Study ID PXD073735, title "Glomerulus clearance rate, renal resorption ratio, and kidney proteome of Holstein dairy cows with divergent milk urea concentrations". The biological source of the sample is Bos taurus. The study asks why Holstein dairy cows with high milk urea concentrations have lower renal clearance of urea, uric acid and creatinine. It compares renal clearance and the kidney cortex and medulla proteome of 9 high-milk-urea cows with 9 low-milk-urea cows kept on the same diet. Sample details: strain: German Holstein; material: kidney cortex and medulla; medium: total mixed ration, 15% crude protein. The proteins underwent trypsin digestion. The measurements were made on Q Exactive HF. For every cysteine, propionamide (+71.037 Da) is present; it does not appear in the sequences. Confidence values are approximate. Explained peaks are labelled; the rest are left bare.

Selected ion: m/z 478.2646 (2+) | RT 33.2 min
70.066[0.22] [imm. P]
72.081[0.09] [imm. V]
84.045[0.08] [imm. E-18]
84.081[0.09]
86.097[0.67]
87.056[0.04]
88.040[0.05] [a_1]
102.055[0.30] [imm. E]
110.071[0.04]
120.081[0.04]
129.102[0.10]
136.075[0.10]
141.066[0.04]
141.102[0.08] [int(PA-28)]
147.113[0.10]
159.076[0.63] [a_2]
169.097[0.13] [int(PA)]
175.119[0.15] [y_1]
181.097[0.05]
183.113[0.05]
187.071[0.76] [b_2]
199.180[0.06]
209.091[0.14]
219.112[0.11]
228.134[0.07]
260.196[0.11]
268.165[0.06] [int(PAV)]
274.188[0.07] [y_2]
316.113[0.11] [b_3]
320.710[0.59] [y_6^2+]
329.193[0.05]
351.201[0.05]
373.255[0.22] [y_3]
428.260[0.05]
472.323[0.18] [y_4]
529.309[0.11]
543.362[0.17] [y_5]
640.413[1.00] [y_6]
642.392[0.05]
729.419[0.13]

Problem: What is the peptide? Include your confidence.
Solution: DAEPAVVVR [99%]
Likely interfering peptide: LNSLTVGPR/2 at m/z 478.78, with b_2 228.134, y_3 329.193, y_4 428.260, y_5 529.309, y_6 642.392, y_7 729.419